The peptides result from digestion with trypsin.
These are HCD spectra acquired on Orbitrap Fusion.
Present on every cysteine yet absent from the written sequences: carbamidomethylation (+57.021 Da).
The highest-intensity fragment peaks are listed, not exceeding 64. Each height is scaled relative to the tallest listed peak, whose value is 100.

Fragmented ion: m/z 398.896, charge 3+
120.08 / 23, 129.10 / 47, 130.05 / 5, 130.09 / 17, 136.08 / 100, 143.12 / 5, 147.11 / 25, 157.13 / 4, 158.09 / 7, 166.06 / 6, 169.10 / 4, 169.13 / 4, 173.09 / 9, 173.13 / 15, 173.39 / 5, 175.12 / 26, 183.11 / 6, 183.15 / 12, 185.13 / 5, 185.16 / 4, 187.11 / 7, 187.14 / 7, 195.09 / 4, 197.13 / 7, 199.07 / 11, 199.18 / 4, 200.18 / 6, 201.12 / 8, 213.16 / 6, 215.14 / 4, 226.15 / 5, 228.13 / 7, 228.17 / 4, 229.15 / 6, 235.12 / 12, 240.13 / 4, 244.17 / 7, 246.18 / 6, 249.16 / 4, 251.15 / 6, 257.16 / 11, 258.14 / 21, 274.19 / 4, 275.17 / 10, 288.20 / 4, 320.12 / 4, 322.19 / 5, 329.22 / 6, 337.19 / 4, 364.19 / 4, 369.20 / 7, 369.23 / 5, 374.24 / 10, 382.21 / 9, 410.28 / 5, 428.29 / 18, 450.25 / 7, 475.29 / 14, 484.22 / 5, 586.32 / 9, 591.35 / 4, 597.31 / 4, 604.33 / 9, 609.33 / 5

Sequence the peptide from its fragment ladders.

A precursor at m/z 398.896 with charge 3+ means a neutral mass of 1193.666 Da.

y-ion ladder, read starting at the C-terminus, from H2O plus a proton (19.018):
y1 147.11: +128.09 = K
y2 275.17: +128.06 = Q
y3 374.24: +99.07 = V
y4 475.29: +101.05 = T
y5 604.33: +129.04 = E
How far from the last y ion to MH+? 590.34 = residues left unassigned

b series, read from the N-terminus, beginning at a proton (1.007):
b2 228.17: +227.16 = perhaps K + V (order unknown)
b3 329.22: +101.05 = T
b4 428.29: +99.07 = V
b5 591.35: +163.06 = Y

Combined: <gap 227.16>TVYETVQK. These steps give only the mass of each gap.

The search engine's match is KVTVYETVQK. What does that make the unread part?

Gap 227.16 -> KV (227.163)
The peptide's calculated mass is 1193.666 Da.

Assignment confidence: very strong
Peak labels:
136.08  Imm-Y
129.10  y1-H2O
147.11  y1
258.14  y2-NH3
428.29  b4
130.09  y1-NH3
173.13  int. VT-CO
475.29  y4
257.16  y2-H2O
275.17  y2
374.24  y3
586.32  y5-H2O
604.33  y5
201.12  int. VT
228.13  int. VQ
183.11  int. VT-H2O
329.22  b3
200.18  a2
410.28  b4-H2O
228.17  b2
591.35  b5
364.19  int. TVY